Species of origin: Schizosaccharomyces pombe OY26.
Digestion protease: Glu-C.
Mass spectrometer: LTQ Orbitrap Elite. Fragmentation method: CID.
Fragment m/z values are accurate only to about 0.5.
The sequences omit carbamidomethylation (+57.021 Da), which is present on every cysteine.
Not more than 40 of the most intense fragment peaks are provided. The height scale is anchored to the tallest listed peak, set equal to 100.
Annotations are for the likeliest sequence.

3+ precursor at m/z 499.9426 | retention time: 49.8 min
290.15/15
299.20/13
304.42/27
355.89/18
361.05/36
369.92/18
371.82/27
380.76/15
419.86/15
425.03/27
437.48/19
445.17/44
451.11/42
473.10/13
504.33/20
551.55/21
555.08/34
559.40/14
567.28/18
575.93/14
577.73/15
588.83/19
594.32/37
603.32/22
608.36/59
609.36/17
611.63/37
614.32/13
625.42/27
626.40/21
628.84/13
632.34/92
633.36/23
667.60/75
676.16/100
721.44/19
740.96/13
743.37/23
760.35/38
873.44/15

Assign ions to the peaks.
| m/z | ion |
|---|---|
| 504.33 | y4 |
| 632.34 | y5 |
| 760.35 | y6 |
| 380.76 | y6²⁺ |
| 873.44 | y7 |
| 437.48 | y7²⁺ |
| 628.84 | y10²⁺ |
| 625.42 | b5 |
| 369.92 | b6²⁺ |
| 575.93 | b9²⁺ |
| 611.63 | b10²⁺ |
| 676.16 | b11²⁺ |
| 451.11 | b11³⁺ |
| 614.32 | y5-H2O |
| 608.36 | b5-NH3 |
| 425.03 | b7-H2O²⁺ |
| 609.36 | b5-NH3 M+1 |
| 633.36 | y5 M+1 |

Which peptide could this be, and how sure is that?
QNRLLLQQRAEE
Probability correct: 99%

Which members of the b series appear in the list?
b5, b6, b9, b10 and b11.